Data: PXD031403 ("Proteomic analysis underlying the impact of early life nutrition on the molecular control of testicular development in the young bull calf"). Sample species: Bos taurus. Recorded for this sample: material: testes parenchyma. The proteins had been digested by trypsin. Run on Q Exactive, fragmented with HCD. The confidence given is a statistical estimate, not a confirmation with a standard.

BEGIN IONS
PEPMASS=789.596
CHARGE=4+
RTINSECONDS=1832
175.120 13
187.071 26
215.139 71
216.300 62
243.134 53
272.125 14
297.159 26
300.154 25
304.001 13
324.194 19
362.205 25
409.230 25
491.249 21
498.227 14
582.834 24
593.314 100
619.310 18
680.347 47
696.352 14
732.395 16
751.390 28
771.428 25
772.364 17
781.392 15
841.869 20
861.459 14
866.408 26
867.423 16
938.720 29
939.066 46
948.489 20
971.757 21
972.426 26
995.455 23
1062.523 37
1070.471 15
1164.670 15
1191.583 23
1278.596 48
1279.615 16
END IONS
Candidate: ELVGDTGSQEGDREPSGSETEEDASPSPHR
ID confidence: 90%
Modifications: none
Formula: C125H195N39O57
Monoisotopic mass: 3154.3559 Da
Source protein: Small integral membrane protein 13 (LOC112445190, A0AAA9S7W9)
Protein's organism: Bos taurus
Residues the ladder does not order: E1-L2, G4-E10, G11-E14, P15-E21, P26-S27, P28-H29
Identified fragments: 593.314: y5, 215.139: a2, 243.134: b2, 680.347: y6, 938.720: y27+++, 751.390: y7, 866.408: y8, 297.159: y5++, 187.071: int(EG), 409.230: y3, 995.455: y9, 971.757: y28+++, 841.869: y16++, 324.194: b3-H2O, 1070.471: y20++, 272.125: int(VGD), 498.227: y9++, 175.120: y1